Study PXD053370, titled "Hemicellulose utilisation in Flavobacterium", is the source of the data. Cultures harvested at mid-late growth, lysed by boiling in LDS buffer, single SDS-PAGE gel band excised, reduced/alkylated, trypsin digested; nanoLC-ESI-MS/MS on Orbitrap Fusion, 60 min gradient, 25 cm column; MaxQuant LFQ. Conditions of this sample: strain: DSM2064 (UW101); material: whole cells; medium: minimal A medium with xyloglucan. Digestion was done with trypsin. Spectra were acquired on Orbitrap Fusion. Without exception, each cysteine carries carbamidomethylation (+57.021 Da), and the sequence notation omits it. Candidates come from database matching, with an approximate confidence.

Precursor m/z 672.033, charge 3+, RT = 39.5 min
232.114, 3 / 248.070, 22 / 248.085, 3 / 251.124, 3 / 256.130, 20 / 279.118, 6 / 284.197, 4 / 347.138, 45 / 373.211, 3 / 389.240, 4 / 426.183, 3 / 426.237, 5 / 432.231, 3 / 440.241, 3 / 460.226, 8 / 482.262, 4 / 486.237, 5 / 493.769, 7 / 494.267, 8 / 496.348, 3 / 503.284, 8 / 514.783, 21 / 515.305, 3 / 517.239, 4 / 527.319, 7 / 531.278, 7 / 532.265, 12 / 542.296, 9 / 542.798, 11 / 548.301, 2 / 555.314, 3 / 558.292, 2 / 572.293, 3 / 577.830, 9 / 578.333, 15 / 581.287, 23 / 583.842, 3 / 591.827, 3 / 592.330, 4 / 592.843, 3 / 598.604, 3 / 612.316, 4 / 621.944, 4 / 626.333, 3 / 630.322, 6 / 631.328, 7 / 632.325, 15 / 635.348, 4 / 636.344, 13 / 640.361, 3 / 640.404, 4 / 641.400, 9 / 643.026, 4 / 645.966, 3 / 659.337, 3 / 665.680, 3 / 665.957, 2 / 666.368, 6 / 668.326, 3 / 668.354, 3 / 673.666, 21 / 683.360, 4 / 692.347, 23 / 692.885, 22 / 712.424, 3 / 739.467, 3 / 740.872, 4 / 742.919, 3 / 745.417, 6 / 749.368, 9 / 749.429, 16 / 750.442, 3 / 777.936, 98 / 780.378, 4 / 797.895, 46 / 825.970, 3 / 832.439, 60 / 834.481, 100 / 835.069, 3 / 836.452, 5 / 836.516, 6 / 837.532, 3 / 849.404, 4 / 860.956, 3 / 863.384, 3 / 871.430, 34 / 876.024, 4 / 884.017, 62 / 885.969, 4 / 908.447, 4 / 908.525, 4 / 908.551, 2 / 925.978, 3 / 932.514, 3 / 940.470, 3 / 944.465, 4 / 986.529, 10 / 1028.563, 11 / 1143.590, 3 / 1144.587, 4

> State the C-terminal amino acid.
Lysine, i.e. K.

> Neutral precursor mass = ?
The neutral mass is 2013.077 Da, from (m/z − 1.00728) × 3.

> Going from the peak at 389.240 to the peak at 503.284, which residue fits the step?
Here the gap is 114.044, a match for asparagine (N) with its residue mass of 114.043.

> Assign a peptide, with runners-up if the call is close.
- SCVLGIIKDPVSIENIEK (confidence 0.99)

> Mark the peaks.
389.24	y3
503.28	y4
632.33	y5
745.42	y6
373.21	y6²⁺
832.44	y7
1028.56	y9
514.78	y9²⁺
1143.59	y10
572.29	y10²⁺
636.34	y11²⁺
692.89	y12²⁺
749.43	y13²⁺
777.94	y14²⁺
834.48	y15²⁺
884.02	y16²⁺
643.03	y17³⁺
248.07	b2
347.14	b3
460.23	b4
517.24	b5
630.32	b6
986.53	b9
493.77	b9²⁺
542.30	b10²⁺
591.83	b11²⁺
635.35	b12²⁺
825.97	y15-NH3²⁺
612.32	b6-H2O
626.33	b12-H2O²⁺
860.96	b16-H2O²⁺
925.98	b17-NH3²⁺
666.37	parent-NH3³⁺
284.20	int. LGI
494.27	b9²⁺ M+1
542.80	b10²⁺ M+1
592.33	b11²⁺ M+1
1144.59	y10 M+1